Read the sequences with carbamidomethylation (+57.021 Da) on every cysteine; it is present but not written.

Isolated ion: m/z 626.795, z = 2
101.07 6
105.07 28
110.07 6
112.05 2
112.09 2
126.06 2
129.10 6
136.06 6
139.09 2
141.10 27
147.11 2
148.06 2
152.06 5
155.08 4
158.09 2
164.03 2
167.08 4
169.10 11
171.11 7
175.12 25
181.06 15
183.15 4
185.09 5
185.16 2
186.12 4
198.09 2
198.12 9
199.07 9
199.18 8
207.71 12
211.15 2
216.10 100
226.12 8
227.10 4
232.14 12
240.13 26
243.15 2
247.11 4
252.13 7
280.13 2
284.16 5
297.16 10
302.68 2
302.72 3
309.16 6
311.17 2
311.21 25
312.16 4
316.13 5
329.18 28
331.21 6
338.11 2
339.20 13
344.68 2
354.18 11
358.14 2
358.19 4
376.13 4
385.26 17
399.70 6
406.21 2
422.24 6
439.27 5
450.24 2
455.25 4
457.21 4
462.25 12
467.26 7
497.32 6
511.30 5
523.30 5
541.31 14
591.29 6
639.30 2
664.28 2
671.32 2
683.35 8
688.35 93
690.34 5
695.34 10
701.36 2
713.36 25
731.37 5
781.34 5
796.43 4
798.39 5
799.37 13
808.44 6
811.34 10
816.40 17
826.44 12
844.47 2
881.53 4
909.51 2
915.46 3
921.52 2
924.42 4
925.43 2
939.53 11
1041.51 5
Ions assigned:
y6 688.35
b3-H3PO4 240.13
y1 175.12
y7 816.40
y7-NH3 799.37
b4-H3PO4 339.20
y4 462.25
y2 232.14
b5-H3PO4 467.26
b2 171.11
y7-H2O++ 399.70
Q immonium 101.07
y3 331.21
y5 591.29
y10-H3PO4 1041.51
y7-H2O 798.39
internal-PEMV 457.21
R-NH3 immonium 112.09
y6-NH3 671.32
b3 338.11
y6++ 344.68
y1-NH3 158.09
ID: LGS[Phospho]VQPEMVGR, probable, 90%
Elemental formula: C49H86N15O19PS
Monoisotopic mass: 1251.5683 Da
Intensity explained: 31%
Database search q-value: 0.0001
Observed mass: 1251.575 Da

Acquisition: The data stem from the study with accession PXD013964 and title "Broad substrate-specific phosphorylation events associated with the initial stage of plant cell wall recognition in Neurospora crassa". Organism(s): Neurospora crassa. Conditions of this sample: strain: FGSC 2489; genotype: wild type; medium: Vogel's salts, pre-grown on 2% sucrose; treatment: glucomannodextrins; dose: 2 mM; time: 2 minute; extract: IMAC phosphopeptide enrichment. The digesting enzyme was trypsin. Run on Q Exactive.